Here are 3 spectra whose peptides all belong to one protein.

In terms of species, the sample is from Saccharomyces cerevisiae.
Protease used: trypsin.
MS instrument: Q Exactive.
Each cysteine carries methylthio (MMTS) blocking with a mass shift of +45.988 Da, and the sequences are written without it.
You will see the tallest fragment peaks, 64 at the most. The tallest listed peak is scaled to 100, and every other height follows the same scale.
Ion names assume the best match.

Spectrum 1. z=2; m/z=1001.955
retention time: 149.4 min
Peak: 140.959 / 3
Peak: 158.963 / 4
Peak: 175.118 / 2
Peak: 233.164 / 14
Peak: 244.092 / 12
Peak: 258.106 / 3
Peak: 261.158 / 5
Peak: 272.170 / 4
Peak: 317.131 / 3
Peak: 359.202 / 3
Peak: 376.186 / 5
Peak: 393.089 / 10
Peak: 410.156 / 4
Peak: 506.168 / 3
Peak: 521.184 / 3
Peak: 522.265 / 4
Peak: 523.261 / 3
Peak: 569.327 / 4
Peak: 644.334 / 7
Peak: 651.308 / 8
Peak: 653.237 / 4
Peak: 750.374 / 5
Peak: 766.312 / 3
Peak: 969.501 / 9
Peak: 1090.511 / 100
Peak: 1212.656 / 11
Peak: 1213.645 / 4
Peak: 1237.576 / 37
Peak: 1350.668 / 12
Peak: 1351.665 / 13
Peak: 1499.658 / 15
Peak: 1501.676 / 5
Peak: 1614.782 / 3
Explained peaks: 175.12 = y1, 272.17 = y2, 359.20 = y3, 522.27 = y4, 651.31 = y5, 750.37 = y6, 1090.51 = y9, 1237.58 = y10, 1350.67 = y11, 1499.66 = y12, 261.16 = b2, 376.19 = b3, 653.24 = b5, 233.16 = a2, 244.09 = int. DQ, 393.09 = int. DQC, 410.16 = int. CLF, 506.17 = int. IDQC, 1351.67 = y11 isotope
Peptide matches:
#1 FIDQCLFPNEVEYSPR (0.99)

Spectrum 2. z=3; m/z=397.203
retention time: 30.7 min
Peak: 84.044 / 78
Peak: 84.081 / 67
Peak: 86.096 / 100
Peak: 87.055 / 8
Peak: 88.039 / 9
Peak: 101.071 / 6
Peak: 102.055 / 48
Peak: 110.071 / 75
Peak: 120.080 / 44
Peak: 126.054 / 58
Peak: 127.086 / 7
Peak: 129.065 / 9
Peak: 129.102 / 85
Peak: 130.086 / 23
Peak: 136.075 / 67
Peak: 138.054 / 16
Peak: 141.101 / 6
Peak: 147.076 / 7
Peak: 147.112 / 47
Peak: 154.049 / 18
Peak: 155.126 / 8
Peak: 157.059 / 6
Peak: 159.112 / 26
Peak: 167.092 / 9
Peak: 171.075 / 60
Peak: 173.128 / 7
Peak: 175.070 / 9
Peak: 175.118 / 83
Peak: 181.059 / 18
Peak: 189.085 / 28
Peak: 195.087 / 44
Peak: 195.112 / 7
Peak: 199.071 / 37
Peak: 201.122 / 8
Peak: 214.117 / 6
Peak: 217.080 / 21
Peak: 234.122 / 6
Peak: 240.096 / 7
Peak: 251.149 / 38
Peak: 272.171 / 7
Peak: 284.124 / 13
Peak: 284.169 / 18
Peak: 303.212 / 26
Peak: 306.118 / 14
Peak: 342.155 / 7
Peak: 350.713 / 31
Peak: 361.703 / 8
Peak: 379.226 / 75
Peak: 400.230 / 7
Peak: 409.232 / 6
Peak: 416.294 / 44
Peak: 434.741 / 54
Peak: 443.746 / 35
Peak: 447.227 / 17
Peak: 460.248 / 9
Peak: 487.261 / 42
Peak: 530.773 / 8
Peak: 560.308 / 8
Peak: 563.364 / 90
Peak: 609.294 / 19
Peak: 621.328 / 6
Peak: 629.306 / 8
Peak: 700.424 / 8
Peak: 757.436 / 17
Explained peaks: 175.12 = y1, 303.21 = y2, 416.29 = y3, 563.36 = y4, 700.42 = y5, 350.71 = y5 2+, 757.44 = y6, 379.23 = y6 2+, 443.75 = y7 2+, 487.26 = y8 2+, 530.77 = y9 2+, 217.08 = b2, 434.74 = y7-H2O 2+, 199.07 = b2-H2O, 102.06 = a1, 189.09 = a2, 147.08 = int. SS-CO, 157.06 = int. SS-H2O, 167.09 = int. GH-CO, 175.07 = int. SS, 195.09 = int. GH, 342.16 = int. GHF, 84.04 = imm. E-H2O, 84.08 = imm. K-NH3, 86.10 = imm. L/I, 110.07 = imm. H, 120.08 = imm. F
Peptide matches:
#1 ESSEGHFIKR (0.99)

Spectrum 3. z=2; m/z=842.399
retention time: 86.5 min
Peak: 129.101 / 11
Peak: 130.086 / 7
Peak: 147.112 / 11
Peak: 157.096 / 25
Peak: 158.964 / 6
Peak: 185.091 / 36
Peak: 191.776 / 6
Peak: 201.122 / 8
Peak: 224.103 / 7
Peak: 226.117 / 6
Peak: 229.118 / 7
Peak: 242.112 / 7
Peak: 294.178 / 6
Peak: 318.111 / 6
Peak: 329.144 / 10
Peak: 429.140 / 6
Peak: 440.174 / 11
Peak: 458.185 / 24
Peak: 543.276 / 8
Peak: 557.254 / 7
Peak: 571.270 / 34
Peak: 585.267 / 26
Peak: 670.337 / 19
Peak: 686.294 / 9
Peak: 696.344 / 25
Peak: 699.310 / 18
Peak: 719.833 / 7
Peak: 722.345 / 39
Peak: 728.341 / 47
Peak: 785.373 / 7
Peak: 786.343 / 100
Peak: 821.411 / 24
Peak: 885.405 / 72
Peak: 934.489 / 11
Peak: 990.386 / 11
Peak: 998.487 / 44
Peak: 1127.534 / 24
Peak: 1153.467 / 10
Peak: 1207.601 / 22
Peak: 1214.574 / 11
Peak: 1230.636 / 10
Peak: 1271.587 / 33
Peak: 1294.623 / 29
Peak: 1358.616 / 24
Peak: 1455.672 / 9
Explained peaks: 147.11 = y1, 294.18 = y2, 585.27 = y5, 699.31 = y6, 786.34 = y7, 885.41 = y8, 998.49 = y9, 1127.53 = y10, 1214.57 = y11, 1271.59 = y12, 1358.62 = y13, 1455.67 = y14, 728.34 = y14 2+, 229.12 = b2, 557.25 = b6, 686.29 = b7, 129.10 = y1-H2O, 130.09 = y1-NH3, 722.35 = y7-CH4SO, 821.41 = y8-CH4SO, 934.49 = y9-CH4SO, 1294.62 = y13-CH4SO, 696.34 = y14-CH4SO 2+, 719.83 = y14-NH3 2+, 201.12 = a2, 157.10 = int. PS-CO, 185.09 = int. PS, 224.10 = int. PSG-H2O, 242.11 = int. PSG, 329.14 = int. PSGS, 458.19 = int. PSGSE, 571.27 = int. PSGSEL
Peptide matches:
#1 LDPSGSELVSNSGM[Oxidation]FK (0.99)

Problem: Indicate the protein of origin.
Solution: Tyrosine-protein phosphatase YVH1 (YVH1, Q02256).

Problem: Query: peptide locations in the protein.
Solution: FIDQCLFPNEVEYSPR (85-100), LDPSGSELVSNSGMFK (193-208), ESSEGHFIKR (254-263).

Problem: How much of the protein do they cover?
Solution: 12% coverage, from 42 of 364 residues.